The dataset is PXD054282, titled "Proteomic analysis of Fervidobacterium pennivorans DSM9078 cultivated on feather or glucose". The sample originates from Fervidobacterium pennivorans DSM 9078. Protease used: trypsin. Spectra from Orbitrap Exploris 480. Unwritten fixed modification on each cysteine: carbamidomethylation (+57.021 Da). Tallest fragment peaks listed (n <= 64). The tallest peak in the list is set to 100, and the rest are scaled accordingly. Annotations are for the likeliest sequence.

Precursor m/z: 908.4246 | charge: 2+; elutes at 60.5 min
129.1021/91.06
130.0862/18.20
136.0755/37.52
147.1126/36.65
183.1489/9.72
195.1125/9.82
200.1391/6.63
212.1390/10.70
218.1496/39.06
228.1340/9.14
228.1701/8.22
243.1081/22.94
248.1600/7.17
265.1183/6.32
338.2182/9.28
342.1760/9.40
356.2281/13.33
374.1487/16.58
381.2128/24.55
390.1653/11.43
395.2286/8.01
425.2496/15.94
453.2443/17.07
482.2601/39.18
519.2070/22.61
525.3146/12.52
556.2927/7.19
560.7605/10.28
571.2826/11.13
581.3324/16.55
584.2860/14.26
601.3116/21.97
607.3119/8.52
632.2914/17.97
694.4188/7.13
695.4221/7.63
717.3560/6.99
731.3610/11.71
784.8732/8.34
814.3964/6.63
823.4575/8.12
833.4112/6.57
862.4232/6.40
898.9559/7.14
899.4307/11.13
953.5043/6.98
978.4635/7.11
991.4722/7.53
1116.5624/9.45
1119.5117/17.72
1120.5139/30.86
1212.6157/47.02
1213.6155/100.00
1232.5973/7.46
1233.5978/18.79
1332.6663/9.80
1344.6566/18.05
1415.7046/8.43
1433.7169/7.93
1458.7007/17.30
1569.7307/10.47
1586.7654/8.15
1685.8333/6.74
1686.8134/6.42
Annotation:
147.1126 → y1 +K
248.1600 → y2 +T
395.2286 → y3 +F
571.2826 → b5
129.1021 → y1-H2O
130.0862 → y1-NH3
899.4307 → precursor-H2O^2
Candidate peptides:
1. IRDADMAKEMMEFTK - 90%
Elemental formula: C76H126N20O25S3; Monoisotopic mass: 1814.8365 Da; Error: -1.0 ppm; Share of listed intensity explained: 17%; Bonds covered: 4 of 14; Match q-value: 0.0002; Protein match: Flagellin (Ferpe_1852, H9UEF9); Position in protein: 348-362; Taxon: Fervidobacterium pennivorans
Probably mixed in: KVQNMPYEEIVTYAK, 2+, precursor 906.96. Ions: y2 218.1496, b2 228.1701, b3 356.2281, y3 381.2128, y4 482.2601, y5 581.3324, b5 601.3116, y7 823.4575, b9 1119.5117, y10 1212.6157, b10 1232.5973